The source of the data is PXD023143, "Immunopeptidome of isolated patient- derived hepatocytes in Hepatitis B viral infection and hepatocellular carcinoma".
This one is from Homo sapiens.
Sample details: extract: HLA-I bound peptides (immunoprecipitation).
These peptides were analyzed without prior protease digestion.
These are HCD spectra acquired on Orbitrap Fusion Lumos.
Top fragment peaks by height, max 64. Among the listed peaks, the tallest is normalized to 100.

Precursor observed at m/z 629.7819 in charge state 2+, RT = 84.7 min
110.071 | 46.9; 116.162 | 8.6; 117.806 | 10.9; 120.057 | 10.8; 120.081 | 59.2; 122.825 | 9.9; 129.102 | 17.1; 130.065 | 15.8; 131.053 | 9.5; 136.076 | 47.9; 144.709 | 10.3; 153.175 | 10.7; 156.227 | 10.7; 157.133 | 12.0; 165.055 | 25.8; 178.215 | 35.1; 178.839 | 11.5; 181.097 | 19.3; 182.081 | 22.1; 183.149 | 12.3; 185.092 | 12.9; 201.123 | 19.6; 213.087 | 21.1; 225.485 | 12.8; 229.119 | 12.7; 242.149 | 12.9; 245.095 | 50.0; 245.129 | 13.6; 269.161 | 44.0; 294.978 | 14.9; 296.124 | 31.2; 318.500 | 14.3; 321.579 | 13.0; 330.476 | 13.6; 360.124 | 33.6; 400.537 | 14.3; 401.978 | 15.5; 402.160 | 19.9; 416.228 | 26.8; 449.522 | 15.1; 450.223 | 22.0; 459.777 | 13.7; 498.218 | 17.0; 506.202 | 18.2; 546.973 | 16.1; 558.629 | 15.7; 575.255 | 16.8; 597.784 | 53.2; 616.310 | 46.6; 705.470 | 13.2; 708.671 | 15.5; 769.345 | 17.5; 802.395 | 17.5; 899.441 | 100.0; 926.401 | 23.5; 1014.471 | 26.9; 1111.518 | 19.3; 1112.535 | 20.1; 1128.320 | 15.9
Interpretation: M[Oxidation]PDPWAEFHL [99%]
Modified residues: oxidation on M1
Chemical formula: C59H79N13O16S
Calculated mass: 1257.5488 Da
Share of listed intensity explained: 47%
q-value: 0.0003
Species: Homo sapiens
Order not fixed by the main ion series: A6-E7, H9-L10
Annotated peaks:
110.071 | 46.9 <imm H>; 116.162 | 8.6 <none>; 117.806 | 10.9 <none>; 120.057 | 10.8 <none>; 120.081 | 59.2 <imm F>; 122.825 | 9.9 <none>; 129.102 | 17.1 <none>; 130.065 | 15.8 <none>; 131.053 | 9.5 <none>; 136.076 | 47.9 <none>; 144.709 | 10.3 <none>; 153.175 | 10.7 <none>; 156.227 | 10.7 <none>; 157.133 | 12.0 <none>; 165.055 | 25.8 <none>; 178.215 | 35.1 <none>; 178.839 | 11.5 <none>; 181.097 | 19.3 <b2-CH4SO>; 182.081 | 22.1 <none>; 183.149 | 12.3 <none>; 185.092 | 12.9 <none>; 201.123 | 19.6 <none>; 213.087 | 21.1 <none>; 225.485 | 12.8 <none>; 229.119 | 12.7 <none>; 242.149 | 12.9 <none>; 245.095 | 50.0 <b2>; 245.129 | 13.6 <none>; 269.161 | 44.0 <y2>; 294.978 | 14.9 <none>; 296.124 | 31.2 <b3-CH4SO>; 318.500 | 14.3 <none>; 321.579 | 13.0 <none>; 330.476 | 13.6 <none>; 360.124 | 33.6 <b3>; 400.537 | 14.3 <none>; 401.978 | 15.5 <none>; 402.160 | 19.9 <none>; 416.228 | 26.8 <y3>; 449.522 | 15.1 <none>; 450.223 | 22.0 <y7++>; 459.777 | 13.7 <none>; 498.218 | 17.0 <none>; 506.202 | 18.2 <none>; 546.973 | 16.1 <none>; 558.629 | 15.7 <none>; 575.255 | 16.8 <none>; 597.784 | 53.2 <parent-CH4SO++>; 616.310 | 46.6 <y5>; 705.470 | 13.2 <none>; 708.671 | 15.5 <none>; 769.345 | 17.5 <none>; 802.395 | 17.5 <y6>; 899.441 | 100.0 <y7>; 926.401 | 23.5 <b8-CH4SO>; 1014.471 | 26.9 <y8>; 1111.518 | 19.3 <y9>; 1112.535 | 20.1 <none>; 1128.320 | 15.9 <none>